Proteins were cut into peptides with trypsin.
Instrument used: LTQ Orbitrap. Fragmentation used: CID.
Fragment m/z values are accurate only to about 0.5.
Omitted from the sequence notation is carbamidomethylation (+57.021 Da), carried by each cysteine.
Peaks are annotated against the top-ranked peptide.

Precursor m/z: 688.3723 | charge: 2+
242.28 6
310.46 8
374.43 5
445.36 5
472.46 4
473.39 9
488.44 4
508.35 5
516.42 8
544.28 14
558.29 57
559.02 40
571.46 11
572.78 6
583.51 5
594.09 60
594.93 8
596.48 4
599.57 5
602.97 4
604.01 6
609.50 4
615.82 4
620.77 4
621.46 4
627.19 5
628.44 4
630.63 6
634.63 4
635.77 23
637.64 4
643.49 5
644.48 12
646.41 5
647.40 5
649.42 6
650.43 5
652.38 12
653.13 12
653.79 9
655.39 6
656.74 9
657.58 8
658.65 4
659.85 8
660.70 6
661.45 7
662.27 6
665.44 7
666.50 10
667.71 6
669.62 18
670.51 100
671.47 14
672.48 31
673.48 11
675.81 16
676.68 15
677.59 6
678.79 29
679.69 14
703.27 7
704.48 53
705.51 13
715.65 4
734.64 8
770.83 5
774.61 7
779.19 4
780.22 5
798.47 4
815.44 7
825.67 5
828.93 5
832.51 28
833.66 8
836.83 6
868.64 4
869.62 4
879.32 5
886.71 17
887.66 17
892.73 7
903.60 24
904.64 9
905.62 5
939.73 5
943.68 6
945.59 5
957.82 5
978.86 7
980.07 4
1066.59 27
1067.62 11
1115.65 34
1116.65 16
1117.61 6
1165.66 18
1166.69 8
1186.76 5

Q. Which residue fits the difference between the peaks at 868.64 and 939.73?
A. The gap amounts to 71.09; the matching residue is alanine (A) at residue mass 71.04.

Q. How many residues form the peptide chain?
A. The peptide has 12 residues.

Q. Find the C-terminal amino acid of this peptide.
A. It is arginine (R).

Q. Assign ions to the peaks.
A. 508.35 y4, 704.48 y6 +PV, 832.51 y7 +Q, 903.60 y8 +A, 1066.59 y9 +Y, 1165.66 y10 +V, 473.39 b4, 544.28 b5 +A, 672.48 b6 +Q, 868.64 b8 +PV, 939.73 b9 +A, 815.44 y7-NH3, 655.39 b6-NH3, 445.36 a4, 516.42 a5, 644.48 a6, 673.48 b6 M+1, 705.51 y6 M+1, 833.66 y7 M+1, 904.64 y8 M+1, 1067.62 y9 M+1, 1166.69 y10 M+1

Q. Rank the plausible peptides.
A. PIVYAQPVAFDR (confidence 99%)

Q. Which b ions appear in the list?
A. b4, b5, b6, b8 and b9.

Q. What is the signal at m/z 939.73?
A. m/z 939.73 is due to b9, that is, the first 9 residues (PIVYAQPVA), charge 1+.

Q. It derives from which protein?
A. Bridge-like lipid transfer protein family member 1 (Bltp1, A2AAE1), residues 3269 to 3280.

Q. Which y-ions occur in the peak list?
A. y4, y6, y7, y8, y9 and y10.